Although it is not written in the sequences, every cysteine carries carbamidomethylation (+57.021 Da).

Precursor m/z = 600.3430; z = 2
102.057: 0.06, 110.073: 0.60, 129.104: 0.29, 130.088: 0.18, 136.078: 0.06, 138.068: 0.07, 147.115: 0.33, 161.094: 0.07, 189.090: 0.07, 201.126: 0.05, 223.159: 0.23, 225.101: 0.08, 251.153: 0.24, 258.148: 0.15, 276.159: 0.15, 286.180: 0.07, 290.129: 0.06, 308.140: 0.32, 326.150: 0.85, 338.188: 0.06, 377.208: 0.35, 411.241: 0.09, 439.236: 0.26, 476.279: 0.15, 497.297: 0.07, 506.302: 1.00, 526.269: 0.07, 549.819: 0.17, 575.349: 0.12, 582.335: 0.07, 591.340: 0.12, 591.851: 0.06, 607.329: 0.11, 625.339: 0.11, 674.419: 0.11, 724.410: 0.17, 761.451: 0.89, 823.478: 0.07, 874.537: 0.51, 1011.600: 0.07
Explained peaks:
147.115: y1 +K
276.159: y2 +E
377.208: y3 +T
476.279: y4 +V
575.349: y5 +V
674.419: y6 +V
761.451: y7 +S
874.537: y8 +I
1011.600: y9 +H
506.302: y9²⁺
549.819: y10²⁺ +S
189.090: b2 +TS
326.150: b3 +H
439.236: b4 +I
526.269: b5 +S
625.339: b6 +V
724.410: b7 +V
823.478: b8 +V
129.104: y1-H2O
130.088: y1-NH3
258.148: y2-H2O
497.297: y9-H2O²⁺
308.140: b3-H2O
607.329: b6-H2O
161.094: a2
411.241: a4
591.340: prec-H2O²⁺
201.126: IS internal
223.159: HI-CO internal
225.101: SH internal
251.153: HI internal
286.180: SVV internal
338.188: SHI internal
102.057: immonium E
110.073: immonium H
Sequences that fit:
#1 TSHISVVVTEK (confident, 99%)
Modified residues: none; Precursor mass error: +13.1 ppm; Backbone bonds with an ion: 10 of 10; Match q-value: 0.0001; Source protein: Large ribosomal subunit protein uL22 (rplV, A0A1D2LCI4); Protein positions: 104-114; Precursor neutral mass: 1198.671 Da; Order taken from the database: none

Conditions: Recorded for this sample: material: bacterial cells; medium: meat simulation medium; time: exponential growth phase. The digest was prepared with trypsin. Acquisition: HCD on Q Exactive HF-X.